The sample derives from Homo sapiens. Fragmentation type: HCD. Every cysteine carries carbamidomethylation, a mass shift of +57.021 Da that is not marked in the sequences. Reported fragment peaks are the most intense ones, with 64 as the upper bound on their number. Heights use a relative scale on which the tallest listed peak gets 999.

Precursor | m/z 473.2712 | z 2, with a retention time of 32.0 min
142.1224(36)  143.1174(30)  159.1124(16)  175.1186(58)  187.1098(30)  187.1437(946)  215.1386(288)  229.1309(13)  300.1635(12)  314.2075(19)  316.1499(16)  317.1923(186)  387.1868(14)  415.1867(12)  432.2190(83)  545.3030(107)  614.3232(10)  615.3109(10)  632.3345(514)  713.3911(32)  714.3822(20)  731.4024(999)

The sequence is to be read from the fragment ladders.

A precursor at m/z 473.2712 with charge 2+ means a neutral mass of 944.528 Da.

From a start of water plus a proton (19.018), the y ions read from the C-terminal end:
y1 175.1186: +156.1008 = R
y3 317.1923: +142.0737 = tentatively A + A
y4 432.2190: +115.0267 = D
y5 545.3030: +113.0840 = L/I
y6 632.3345: +87.0315 = S
y7 731.4024: +99.0679 = V
Gap between the last y ion and the whole peptide (MH+): 214.13 = perhaps L/I + T (order unknown)

From the N-terminus, the b series, with one proton (1.007) as its origin:
b2 215.1386: +214.1313 = perhaps L/I + T (order unknown)
b3 314.2075: +99.0689 = V

Partial sequence: <214.1313>VSLD<142.0737>R. L stands for leucine or isoleucine, which have the same mass.

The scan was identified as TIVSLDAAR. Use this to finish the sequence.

214.1313 = TI (calculated 214.132)
142.0737 = AA (calculated 142.074)
Total: 944.529 Da calculated, 944.528 Da from the precursor.

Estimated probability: 99%
Annotation: y7 (731.4024), a2 (187.1437), y6 (632.3345), b2 (215.1386), y3 (317.1923), y5 (545.3030), y4 (432.2190), y1 (175.1186), y7-H2O (713.3911), y7-NH3 (714.3822), b3 (314.2075), internal-SLD (316.1499), internal-SLDA (387.1868), y2-NH3 (229.1309), y3-NH3 (300.1635), y6-H2O (614.3232), y6-NH3 (615.3109)